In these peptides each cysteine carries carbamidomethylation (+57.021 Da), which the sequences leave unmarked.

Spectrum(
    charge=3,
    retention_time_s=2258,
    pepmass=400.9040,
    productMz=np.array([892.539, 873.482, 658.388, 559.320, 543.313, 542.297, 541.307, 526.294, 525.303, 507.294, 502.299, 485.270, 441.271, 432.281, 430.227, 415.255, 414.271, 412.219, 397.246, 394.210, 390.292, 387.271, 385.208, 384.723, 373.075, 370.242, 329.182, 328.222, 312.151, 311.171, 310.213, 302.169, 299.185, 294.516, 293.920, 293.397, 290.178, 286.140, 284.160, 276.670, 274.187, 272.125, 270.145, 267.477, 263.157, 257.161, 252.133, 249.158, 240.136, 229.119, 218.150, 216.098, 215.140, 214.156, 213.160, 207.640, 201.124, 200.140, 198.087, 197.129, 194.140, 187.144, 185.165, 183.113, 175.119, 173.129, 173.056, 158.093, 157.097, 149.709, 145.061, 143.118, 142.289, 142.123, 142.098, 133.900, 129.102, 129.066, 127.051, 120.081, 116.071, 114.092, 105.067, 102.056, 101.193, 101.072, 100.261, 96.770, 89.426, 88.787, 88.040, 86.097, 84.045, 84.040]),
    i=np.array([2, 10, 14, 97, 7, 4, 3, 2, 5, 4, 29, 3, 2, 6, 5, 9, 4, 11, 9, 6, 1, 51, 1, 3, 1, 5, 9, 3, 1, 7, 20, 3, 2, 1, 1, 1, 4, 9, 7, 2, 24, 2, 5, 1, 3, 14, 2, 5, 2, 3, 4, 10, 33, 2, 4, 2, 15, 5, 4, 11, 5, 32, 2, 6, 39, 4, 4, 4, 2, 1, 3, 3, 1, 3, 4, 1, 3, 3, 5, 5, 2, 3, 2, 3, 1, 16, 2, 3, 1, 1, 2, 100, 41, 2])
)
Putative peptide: ITLSQVGDIVR
P(correct): 99%
Not ruled out: none found
Modifications: none; Mass error: +2.3 ppm; Bonds covered: 9 of 10; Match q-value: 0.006
Peaks accounted for: 84.045 = imm(Q-NH3), 86.097 = imm(L/I), 88.040 = imm(D), 101.072 = imm(Q), 129.102 = int VG-CO, 145.061 = int GD-CO, 157.097 = int VG, 158.093 = y1-NH3, 173.056 = int GD, 173.129 = int LS-CO, 175.119 = y1, 183.113 = int LS-H2O, 185.165 = int IV-CO, 187.144 = a2, 194.140 = y3^2+, 197.129 = b2-H2O, 198.087 = int SQ-H2O, 201.124 = int LS, 213.160 = int IV, 215.140 = b2, 216.098 = int SQ, 229.119 = int DI, 257.161 = y2-NH3, 272.125 = int VGD, 274.187 = y2, 284.160 = int TLS-H2O, 286.140 = int GDI, 302.169 = int TLS, 310.213 = b3-H2O, 311.171 = int LSQ-H2O, 328.222 = b3, 329.182 = int LSQ, 370.242 = y3-NH3, 384.723 = y7-H2O^2+, 385.208 = int VGDI, 387.271 = y3, 397.246 = b4-H2O, 415.255 = b4, 430.227 = int TLSQ, 485.270 = y4-NH3, 502.299 = y4, 525.303 = b5-H2O, 541.307 = y5-H2O, 542.297 = y5-NH3, 543.313 = b5, 559.320 = y5, 658.388 = y6, 873.482 = y8

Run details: Oven-cooked meat, solvent rinses, ammonium bicarbonate extraction, SDC in-solution trypsin digestion with DTT/IAA, ZipTip C18 desalting; nano-UHPLC C18 35-min gradient, Q Exactive Plus positive mode Top10 DDA. Sample conditions: extract: ammonium bicarbonate protein extract, tryptic digest. Protein digestion was performed with trypsin. Fragmentation method: HCD.